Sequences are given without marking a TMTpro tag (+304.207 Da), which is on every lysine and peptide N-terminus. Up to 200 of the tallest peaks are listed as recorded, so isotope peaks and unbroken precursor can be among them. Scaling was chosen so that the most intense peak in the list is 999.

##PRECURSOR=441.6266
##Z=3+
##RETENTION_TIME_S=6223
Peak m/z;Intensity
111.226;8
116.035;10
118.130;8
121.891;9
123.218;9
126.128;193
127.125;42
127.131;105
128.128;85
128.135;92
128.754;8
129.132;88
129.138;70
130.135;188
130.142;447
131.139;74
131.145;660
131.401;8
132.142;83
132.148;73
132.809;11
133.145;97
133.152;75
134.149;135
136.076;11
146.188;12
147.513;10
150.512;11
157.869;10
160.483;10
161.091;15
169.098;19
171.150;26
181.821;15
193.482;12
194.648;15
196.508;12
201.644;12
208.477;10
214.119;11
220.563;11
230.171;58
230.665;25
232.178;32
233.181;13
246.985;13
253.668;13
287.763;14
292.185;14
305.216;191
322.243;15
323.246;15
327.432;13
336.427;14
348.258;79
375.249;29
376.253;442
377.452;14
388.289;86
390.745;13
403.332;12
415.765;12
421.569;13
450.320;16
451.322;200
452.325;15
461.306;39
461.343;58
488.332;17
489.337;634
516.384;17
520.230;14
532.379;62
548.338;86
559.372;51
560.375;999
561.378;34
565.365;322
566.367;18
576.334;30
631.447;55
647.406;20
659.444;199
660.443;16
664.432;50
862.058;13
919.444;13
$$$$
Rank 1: AIAVVNK, 0.99
Modified residues: only the fixed ones; Formula: C48[13C]14H109N11[15N]4O15; Precursor error: +0.1 ppm; Bonds covered: 6 of 6; From protein: Afadin (Afdn, Q9QZQ1); Protein's organism: Mus musculus; Stretches of unproven order: none
Labelled peaks: y1 at 451.322; y2 at 565.365; y3 at 664.432; b1 at 376.253; b2 at 489.337; b3 at 560.375; b4 at 659.444; y2-17 at 548.338; y3-17 at 647.406; a1 at 348.258; a2 at 461.343; a3 at 532.379; a4 at 631.447; internal VN at 214.119; tag ion at 305.216; tag reporter at 126.128; tag reporter at 127.125; tag reporter at 127.131; tag reporter at 128.128; tag reporter at 128.135; tag reporter at 129.132; tag reporter at 129.138; tag reporter at 130.135; tag reporter at 130.142; tag reporter at 131.139; tag reporter at 131.145; tag reporter at 132.142; tag reporter at 132.148; tag reporter at 133.145; tag reporter at 133.152; tag reporter at 134.149; y1 iso1 at 452.325; b3 iso1 at 561.378; y2 iso1 at 566.367; b4 iso1 at 660.443

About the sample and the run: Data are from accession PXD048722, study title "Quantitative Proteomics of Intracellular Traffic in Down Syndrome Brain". The sample was taken from Mus musculus. The sample: strain: Ts65Dn x B6C3F1 offspring; material: cerebral cortex synaptic fraction; extract: Triton-insoluble synaptic fraction. The enzyme used for digestion was trypsin. Which instrument? Orbitrap Fusion.